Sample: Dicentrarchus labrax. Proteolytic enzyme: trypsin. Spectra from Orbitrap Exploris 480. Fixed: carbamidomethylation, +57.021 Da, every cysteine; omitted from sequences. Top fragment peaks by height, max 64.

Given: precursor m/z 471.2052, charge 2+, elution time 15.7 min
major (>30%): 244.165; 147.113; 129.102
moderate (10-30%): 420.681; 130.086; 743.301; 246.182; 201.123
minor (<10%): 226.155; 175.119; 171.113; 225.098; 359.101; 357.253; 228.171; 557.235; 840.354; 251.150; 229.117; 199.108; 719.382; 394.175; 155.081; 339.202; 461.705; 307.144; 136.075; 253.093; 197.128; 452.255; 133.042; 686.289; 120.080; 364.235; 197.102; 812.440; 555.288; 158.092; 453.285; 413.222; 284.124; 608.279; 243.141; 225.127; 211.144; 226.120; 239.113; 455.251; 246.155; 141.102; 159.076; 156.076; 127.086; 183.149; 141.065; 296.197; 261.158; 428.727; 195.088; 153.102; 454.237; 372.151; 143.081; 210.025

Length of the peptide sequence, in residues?
8 residues long.

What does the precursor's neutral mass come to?
It is 940.396 Da, since (m/z − 1.00728) × 2 gives that value.

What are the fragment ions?
y1 +K at 147.11, y2 +C at 307.14, y3 +S at 394.18, y4 +Y at 557.24, y5 +E at 686.29, y6 +G at 743.30, y6++ at 372.15, y7 +P at 840.35, y7++ at 420.68, b2 +TP at 199.11, y1-H2O at 129.10, y1-NH3 at 130.09, a2 at 171.11, internal PGE at 284.12, imm. C(cam) at 133.04, imm. Y at 136.08

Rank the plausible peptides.
TPGEYSCK
Posterior probability: 0.99

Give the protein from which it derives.
Ig-like domain-containing protein (LOC127363025, A0A8C4GG68), residues 272 to 279.

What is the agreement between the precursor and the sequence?
The calculated m/z equals 471.2053; accordingly, the error equals -0.2 ppm.